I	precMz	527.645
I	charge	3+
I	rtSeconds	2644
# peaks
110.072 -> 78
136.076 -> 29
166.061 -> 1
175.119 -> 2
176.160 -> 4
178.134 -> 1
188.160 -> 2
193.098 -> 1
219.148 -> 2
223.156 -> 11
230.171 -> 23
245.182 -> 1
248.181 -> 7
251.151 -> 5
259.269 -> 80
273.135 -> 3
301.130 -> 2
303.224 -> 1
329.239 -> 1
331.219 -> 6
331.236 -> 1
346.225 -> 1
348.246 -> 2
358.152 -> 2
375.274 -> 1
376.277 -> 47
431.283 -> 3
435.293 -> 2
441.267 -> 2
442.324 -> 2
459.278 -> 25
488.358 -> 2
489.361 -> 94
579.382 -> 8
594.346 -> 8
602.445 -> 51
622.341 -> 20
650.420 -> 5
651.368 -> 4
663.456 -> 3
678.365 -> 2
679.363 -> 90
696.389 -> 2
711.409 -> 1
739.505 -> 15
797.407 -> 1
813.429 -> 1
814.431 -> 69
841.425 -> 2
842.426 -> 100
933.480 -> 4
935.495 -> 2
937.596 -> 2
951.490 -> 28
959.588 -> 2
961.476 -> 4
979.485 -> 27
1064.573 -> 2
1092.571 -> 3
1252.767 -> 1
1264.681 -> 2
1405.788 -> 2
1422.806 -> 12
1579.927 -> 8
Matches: {"(tmt)-TQYGYHIIK(tmt)": "99%"}
Modified residues: a TMT 6/10/11-plex tag on the N-terminus and a TMT 6/10/11-plex tag on K9 | Chemical formula: C69[13C]8H119N15[15N]2O18 | Monoisotopic mass: 1579.9128 Da | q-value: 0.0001 | Protein match: Foldase protein PrsA (prsA, P24327) | Residues: 213-221 | Protein's organism: Bacillus subtilis | Stretches of unproven order: none
Fragment annotation: 110.072 = H immonium | 136.076 = Y immonium | 223.156 = internal HI-CO | 230.171 = cleaved tag | 245.182 = y2++ | 251.151 = internal HI | 273.135 = internal YH-CO | 301.130 = internal YH | 303.224 = a1 | 331.219 = b1 | 358.152 = internal GYH | 376.277 = y1 | 431.283 = a2 | 441.267 = b2-H2O | 459.278 = b2 | 489.361 = y2 | 594.346 = a3 | 602.445 = y3 | 622.341 = b3 | 651.368 = a4 | 679.363 = b4 | 739.505 = y4 | 814.431 = a5 | 842.426 = b5 | 951.490 = a6 | 959.588 = y6 | 961.476 = b6-H2O | 979.485 = b6 | 1064.573 = a7 | 1092.571 = b7

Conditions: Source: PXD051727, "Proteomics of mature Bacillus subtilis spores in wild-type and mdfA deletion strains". The sample originates from Bacillus subtilis PY79. Sample details: strain: PY79; material: mature spores; extract: high pH reversed-phase peptide fraction; fraction: 5. Digest: trypsin. Data were collected on Orbitrap Fusion.